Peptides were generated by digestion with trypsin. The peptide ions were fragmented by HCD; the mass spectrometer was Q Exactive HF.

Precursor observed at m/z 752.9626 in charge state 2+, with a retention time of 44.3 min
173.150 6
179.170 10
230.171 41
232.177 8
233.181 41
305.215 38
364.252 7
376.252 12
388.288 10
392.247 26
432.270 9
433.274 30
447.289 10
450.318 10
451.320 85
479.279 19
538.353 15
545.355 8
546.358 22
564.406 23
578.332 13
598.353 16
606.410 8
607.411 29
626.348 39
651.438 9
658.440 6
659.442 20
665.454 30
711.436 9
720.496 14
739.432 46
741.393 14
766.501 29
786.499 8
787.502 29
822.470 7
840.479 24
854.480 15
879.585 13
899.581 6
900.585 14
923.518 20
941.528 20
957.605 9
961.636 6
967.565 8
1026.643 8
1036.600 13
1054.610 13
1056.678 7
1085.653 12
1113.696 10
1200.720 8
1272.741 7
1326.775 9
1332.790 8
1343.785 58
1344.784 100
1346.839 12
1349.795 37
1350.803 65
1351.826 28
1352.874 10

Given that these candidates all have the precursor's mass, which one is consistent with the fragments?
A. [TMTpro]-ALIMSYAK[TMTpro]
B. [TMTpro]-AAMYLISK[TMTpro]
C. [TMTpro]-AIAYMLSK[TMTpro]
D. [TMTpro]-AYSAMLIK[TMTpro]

B.

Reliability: 90%
Ion assignments:
whole tag: 305.215
b1: 376.252
b2: 447.289
y1: 451.320
y2: 538.353
b3: 578.332
y3: 651.438
b4: 741.393
b5: 854.480
b6: 967.565